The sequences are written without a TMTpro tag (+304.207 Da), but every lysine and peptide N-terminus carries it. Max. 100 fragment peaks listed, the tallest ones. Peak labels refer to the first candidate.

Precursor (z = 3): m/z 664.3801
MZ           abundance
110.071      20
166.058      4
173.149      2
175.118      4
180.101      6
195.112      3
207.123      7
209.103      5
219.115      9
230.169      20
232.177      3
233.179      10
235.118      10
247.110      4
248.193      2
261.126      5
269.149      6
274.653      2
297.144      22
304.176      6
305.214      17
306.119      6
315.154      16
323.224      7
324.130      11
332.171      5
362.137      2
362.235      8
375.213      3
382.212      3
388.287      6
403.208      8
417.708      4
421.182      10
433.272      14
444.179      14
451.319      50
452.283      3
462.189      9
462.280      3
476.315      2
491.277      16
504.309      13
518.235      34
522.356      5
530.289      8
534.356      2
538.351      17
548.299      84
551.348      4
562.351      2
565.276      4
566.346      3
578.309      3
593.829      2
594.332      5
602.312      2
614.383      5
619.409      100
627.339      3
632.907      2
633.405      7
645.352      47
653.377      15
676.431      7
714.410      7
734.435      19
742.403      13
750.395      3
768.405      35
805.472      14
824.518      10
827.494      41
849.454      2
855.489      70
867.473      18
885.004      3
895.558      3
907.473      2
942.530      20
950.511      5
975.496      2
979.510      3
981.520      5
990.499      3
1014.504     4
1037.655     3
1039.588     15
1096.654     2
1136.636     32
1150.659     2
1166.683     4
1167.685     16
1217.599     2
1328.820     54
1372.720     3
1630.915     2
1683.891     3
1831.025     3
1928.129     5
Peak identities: y1+ +K = 451.32, y2+ +A = 522.36, y3+ +P = 619.41, y4+ +D = 734.44, y5+ +A = 805.47, y6+ +H = 942.53, y7+ +P = 1039.59, y8+ +P = 1136.64, b1+ +G = 362.24, b2+ +E = 491.28, b3+ +G = 548.30, b4+ +P = 645.35, b5+ +P = 742.40, b6+ +L = 855.49, b9++ +PPH = 593.83, b11+ +AD = 1372.72, b3-H2O+ = 530.29, b4-H2O+ = 627.34, a5+ = 714.41, a6+ = 827.49, internal-PP = 195.11, internal-PH-CO = 207.12, internal-HA = 209.10, internal-PH = 235.12, internal-HAD = 324.13, internal-PPH = 332.17, internal-PPHA = 403.21, internal-PHAD = 421.18, internal-PPHAD = 518.24, imm. H = 110.07, whole tag = 305.21
Best candidate: GEGPPLPPHADPAK
ID confidence: confident, 99%
Other possibilities: none found
Modifications: only the fixed ones
Chemical formula: C78[13C]14H145N19[15N]4O25
Calculated mass: 1990.1133 Da
Mass error: +2.6 ppm
Intensity explained: 58%
Cleavages seen: 13 of 13
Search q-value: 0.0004
Taxon: Mus musculus

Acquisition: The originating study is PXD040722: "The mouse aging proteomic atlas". The sample material stems from Mus musculus. Sample details: strain: C57BL/6J; genotype: wild type; mixed in run: ages 6, 15, 24 and 30 months. The digesting enzyme was trypsin. The mass spectrometer used for acquisition was Orbitrap Fusion Lumos.